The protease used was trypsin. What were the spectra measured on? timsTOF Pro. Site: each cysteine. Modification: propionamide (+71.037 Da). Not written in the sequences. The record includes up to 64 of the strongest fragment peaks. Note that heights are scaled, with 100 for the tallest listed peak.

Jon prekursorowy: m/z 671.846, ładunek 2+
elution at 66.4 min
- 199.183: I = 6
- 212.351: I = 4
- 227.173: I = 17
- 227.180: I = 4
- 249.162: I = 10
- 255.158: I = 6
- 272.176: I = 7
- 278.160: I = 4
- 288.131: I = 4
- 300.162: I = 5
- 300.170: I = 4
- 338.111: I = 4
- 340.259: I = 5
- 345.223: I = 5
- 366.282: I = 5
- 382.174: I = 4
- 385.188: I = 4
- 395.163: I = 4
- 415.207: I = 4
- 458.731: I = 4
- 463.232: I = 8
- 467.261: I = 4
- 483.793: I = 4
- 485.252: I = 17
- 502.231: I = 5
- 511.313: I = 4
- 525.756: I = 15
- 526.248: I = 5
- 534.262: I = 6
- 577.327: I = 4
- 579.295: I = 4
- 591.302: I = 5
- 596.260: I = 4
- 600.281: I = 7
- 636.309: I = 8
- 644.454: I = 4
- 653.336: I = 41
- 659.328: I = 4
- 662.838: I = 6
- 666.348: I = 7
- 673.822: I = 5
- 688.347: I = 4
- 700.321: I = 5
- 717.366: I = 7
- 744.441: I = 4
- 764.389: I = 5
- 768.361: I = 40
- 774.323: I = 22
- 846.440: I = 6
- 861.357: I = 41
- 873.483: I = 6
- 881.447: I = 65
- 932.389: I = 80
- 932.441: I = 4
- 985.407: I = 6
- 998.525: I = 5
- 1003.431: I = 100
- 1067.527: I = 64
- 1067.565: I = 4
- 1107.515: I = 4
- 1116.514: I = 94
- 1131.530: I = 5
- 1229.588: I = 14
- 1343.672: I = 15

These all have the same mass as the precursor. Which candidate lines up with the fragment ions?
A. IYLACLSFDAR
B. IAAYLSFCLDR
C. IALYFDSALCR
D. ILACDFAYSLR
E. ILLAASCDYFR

Candidate E.

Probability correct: 0.99
Assigned peaks: 199.183: a2 | 227.173: b2 | 340.259: b3 | 485.252: y3 | 600.281: y4 | 662.838: precursor-H2O++ | 774.323: y5 | 861.357: y6 | 932.389: y7 | 985.407: y8-H2O | 1003.431: y8 | 1116.514: y9 | 1229.588: y10